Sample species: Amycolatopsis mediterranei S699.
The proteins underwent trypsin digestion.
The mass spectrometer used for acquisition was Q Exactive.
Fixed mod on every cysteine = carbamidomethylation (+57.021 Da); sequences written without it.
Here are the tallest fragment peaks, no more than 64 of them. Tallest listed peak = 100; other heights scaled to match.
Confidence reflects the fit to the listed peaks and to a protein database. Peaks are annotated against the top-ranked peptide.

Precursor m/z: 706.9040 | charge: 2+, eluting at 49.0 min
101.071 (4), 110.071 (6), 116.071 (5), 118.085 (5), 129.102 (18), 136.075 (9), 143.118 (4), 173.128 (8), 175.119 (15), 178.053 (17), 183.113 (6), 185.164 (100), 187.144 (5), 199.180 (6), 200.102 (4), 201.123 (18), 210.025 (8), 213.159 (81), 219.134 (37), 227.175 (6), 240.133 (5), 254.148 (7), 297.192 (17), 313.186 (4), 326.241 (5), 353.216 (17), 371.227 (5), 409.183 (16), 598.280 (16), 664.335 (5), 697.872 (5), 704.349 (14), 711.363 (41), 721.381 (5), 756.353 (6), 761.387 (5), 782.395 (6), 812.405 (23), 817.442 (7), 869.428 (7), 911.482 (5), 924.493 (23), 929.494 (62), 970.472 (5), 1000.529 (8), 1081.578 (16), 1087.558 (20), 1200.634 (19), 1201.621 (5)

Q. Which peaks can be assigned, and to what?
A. 118.085 is y1; 219.134 is y2; 929.494 is y9; 1000.529 is y10; 1087.558 is y11; 1200.634 is y12; 213.159 is b2; 326.241 is b3; 1081.578 is b11; 201.123 is y2-H2O; 911.482 is y9-H2O; 185.164 is a2; 199.180 is int(II-CO); 227.175 is int(II); 240.133 is int(APA); 297.192 is int(PAK); 598.280 is int(PAKGED)

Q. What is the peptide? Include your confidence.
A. VIISAPAKGEDLTV [confident, 99%]

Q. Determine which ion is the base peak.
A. What appears at m/z 185.164 is a2, namely the first 2 residues (VI), charge 1+, minus CO.

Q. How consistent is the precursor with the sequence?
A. The m/z should be 706.9034 in theory, so the error is +0.8 ppm.

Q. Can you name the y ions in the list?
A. y1, y2, y9, y10, y11 and y12.